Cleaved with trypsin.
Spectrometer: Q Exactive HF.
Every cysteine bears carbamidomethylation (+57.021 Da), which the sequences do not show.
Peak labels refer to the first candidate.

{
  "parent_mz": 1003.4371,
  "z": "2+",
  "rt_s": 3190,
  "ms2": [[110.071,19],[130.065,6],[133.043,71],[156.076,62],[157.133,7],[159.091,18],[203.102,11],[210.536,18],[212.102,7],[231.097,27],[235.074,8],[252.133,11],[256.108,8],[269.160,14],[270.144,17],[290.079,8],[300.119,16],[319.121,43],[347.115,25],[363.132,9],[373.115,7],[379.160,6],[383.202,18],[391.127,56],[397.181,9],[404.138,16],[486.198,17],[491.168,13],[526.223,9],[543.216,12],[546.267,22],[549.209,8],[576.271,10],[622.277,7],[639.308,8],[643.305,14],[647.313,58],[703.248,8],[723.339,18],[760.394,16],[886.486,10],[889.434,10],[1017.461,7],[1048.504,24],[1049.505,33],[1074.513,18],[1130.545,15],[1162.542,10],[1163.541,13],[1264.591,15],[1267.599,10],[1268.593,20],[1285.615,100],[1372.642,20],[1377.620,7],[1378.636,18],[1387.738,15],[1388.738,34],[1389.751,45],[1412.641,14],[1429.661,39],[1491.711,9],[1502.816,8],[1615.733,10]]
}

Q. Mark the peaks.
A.
- y1, 156.076
- y2, 269.160
- y3, 383.202
- y4, 546.267
- y5, 647.313
- y6, 760.394
- y7, 889.434
- y9, 1074.513
- y11, 1285.615
- y11++, 643.305
- y12, 1372.642
- y13, 1429.661
- y14, 1615.733
- b2, 231.097
- b3, 391.127
- y11-H2O, 1267.599
- y11-NH3, 1268.593
- y13-NH3, 1412.641
- b3-H2O, 373.115
- b6-H2O, 703.248
- a2, 203.102
- a3, 363.132
- PN internal, 212.102
- EC internal, 290.079
- CW-CO internal, 319.121
- CW internal, 347.115
- TYN internal, 379.160
- PNGQ internal, 397.181
- CWG internal, 404.138
- CWGS internal, 491.168
- PNGQE internal, 526.223
- PNGQEI internal, 639.308
- imm(H), 110.071
- imm(C(cam)), 133.043
- imm(W), 159.091

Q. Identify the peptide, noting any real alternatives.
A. TECWGSPNGQEITYNLH (very strong)

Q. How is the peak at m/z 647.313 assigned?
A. Ion: y5. m/z: 647.313. Corresponds to the last 5 residues (TYNLH), charge 1+.

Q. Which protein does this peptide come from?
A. Uncharacterized protein LOC116305510 (LOC116305510, A0A6P8IZY8, Actinia tenebrosa), residues 202 to 218; the same sequence is also encoded elsewhere (other genes: 1).

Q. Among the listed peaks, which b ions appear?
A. b2 and b3.